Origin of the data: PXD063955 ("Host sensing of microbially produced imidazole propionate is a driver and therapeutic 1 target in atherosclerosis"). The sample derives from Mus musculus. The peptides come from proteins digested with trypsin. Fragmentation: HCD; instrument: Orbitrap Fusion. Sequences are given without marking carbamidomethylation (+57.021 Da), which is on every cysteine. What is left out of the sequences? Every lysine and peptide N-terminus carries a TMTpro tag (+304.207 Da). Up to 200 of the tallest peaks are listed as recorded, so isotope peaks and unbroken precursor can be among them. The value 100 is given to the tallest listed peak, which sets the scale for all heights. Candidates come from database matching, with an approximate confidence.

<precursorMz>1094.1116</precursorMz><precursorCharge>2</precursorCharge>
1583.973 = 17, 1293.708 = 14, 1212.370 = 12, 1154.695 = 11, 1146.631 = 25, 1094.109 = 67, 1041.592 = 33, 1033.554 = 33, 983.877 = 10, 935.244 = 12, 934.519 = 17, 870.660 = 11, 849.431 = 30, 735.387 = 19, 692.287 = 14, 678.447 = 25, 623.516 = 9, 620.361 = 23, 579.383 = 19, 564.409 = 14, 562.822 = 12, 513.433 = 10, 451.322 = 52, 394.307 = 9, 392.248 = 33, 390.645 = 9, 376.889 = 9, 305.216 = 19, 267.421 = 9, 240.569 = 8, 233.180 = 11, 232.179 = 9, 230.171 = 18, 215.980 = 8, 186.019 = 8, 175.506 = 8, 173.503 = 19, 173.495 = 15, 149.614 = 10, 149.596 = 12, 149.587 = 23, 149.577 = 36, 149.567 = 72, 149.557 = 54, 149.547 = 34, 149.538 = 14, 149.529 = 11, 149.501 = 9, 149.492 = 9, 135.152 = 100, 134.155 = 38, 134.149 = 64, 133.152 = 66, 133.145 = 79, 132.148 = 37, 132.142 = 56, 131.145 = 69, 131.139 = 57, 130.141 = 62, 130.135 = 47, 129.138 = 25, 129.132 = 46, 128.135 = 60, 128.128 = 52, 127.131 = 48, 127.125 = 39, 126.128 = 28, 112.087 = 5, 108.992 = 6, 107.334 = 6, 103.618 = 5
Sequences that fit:
1. SIN[Deamidated]DNIAIFTDVQK	95%
Modifications: deamidation on N3 | Theoretical neutral mass: 2186.2080 Da | Explained intensity: 70% | Cleavages seen: 10 of 13 | From protein: Cytoskeleton-associated protein 4 (Ckap4, Q8BMK4) | Position in protein: 226-239 | Observed mass: 2186.209 Da | Order not fixed by the main ion series: I2-N3, I6-A7, T10-D11
Peak assignments:
- y1, 451.322
- y2, 579.383
- y3, 678.447
- y6, 1041.592
- b1, 392.248
- b3, 620.361
- b4, 735.387
- b5, 849.431
- b7, 1033.554
- b8, 1146.631
- b9, 1293.708
- prec++, 1094.109
- whole tag, 305.216
- tag reporter, 126.128
- tag reporter, 127.125
- tag reporter, 127.131
- tag reporter, 128.128
- tag reporter, 128.135
- tag reporter, 129.132
- tag reporter, 129.138
- tag reporter, 130.135
- tag reporter, 130.141
- tag reporter, 131.139
- tag reporter, 131.145
- tag reporter, 132.142
- tag reporter, 132.148
- tag reporter, 133.145
- tag reporter, 133.152
- tag reporter, 134.149
- tag reporter, 134.155
- tag reporter, 135.152